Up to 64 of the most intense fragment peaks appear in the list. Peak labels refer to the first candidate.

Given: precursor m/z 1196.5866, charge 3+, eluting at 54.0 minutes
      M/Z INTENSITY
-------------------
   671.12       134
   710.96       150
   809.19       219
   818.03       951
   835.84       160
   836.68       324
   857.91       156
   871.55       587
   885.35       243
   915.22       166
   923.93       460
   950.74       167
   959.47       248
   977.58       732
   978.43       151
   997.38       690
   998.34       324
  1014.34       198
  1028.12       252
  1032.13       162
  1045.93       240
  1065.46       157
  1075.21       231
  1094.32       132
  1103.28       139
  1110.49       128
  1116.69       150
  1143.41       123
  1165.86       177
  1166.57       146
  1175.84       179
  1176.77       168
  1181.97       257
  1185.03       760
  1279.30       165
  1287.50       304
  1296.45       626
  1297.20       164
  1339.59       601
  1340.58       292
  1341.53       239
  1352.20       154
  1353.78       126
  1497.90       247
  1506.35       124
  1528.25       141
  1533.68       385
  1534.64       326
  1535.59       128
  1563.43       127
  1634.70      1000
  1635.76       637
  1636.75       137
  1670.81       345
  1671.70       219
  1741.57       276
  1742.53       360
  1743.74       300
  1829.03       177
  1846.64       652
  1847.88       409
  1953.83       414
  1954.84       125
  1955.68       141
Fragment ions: 671.12 (y5) | 885.35 (y7) | 1014.34 (y8) | 1143.41 (y9) | 1339.59 (y11) | 1634.70 (y14) | 818.03 (y14++) | 1846.64 (y16) | 923.93 (y16++) | 959.47 (y17++) | 1028.12 (y18++) | 1165.86 (y20++) | 1296.45 (y22++) | 1353.78 (y23++) | 997.38 (b8) | 1110.49 (b9) | 710.96 (b11++) | 1533.68 (b12) | 1670.81 (b13) | 835.84 (b13++) | 871.55 (b14++) | 1953.83 (b16) | 977.58 (b16++) | 1045.93 (b17++) | 1287.50 (b22++) | 1352.20 (b23++) | 1563.43 (b27++) | 1065.46 (b18-H2O++) | 998.34 (b8 13C) | 1340.58 (y11 13C) | 1534.64 (b12 13C) | 1635.76 (y14 13C) | 1671.70 (b13 13C) | 1954.84 (b16 13C)
Hits:
1) RLQC[+57.0215]PQVDLFYLHAPDHGTPVEETLHAC[+57.0215]QR [confident]
Formula: C156H239N47O47S2
Calculated mass: 3586.7198 Da
Precursor mass error: +5.1 ppm
Intensity explained: 65%
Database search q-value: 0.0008
Organism: Homo sapiens
Observed mass: 3586.738 Da

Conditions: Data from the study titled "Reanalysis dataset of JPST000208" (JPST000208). The sample material stems from Homo sapiens. Recorded for this sample: material: cultured cells; health: colorectal cancer; mixed cell lines: SW480 (non-metastatic) and SW620 (metastatic). Enzyme used for proteolysis: trypsin. Measurements were performed with LTQ Orbitrap Velos as the instrument. Expect fragment mass errors of up to 0.5 m/z.